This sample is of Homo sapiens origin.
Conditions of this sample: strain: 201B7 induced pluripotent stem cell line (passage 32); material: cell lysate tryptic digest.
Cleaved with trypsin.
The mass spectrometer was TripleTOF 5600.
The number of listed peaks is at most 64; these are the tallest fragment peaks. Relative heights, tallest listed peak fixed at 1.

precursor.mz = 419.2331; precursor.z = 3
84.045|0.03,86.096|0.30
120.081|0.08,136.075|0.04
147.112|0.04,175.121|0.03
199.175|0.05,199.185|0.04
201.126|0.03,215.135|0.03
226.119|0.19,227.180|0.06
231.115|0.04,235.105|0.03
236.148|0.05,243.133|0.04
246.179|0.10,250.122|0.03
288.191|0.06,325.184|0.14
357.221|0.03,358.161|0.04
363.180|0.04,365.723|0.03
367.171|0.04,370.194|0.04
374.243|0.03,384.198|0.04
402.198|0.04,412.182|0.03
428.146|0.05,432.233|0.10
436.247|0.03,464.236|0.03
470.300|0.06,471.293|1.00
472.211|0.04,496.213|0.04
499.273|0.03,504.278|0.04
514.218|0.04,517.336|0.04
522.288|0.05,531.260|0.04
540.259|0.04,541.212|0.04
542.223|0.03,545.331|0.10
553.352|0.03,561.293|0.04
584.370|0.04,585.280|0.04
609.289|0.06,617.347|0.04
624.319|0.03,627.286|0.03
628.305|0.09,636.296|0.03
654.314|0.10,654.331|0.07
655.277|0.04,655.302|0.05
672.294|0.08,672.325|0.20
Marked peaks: 147.112 y(1); 246.179 y(2); 374.243 y(3); 471.293 y(4); 236.148 y(4)^2; 584.370 y(5); 227.180 b(2); 585.280 b(5); 672.325 b(6); 654.314 b(6)-H2O; 655.302 b(6)-NH3; 226.119 int PQ; 243.133 int LE; 325.184 int PQV; 358.161 int LED; 84.045 imm. E-H2O; 86.096 imm. L/I
Putative peptide: ILEDNSIPQVK [0.99]
Precursor mass error: -3.6 ppm; Share of listed intensity explained: 53%; Bond coverage: 7 of 10; Source protein: Pyruvate dehydrogenase E1 component subunit beta, mitochondrial (PDHB, P11177); Neutral mass: 1254.677 Da; Residues whose order the peaks leave open: E3-N5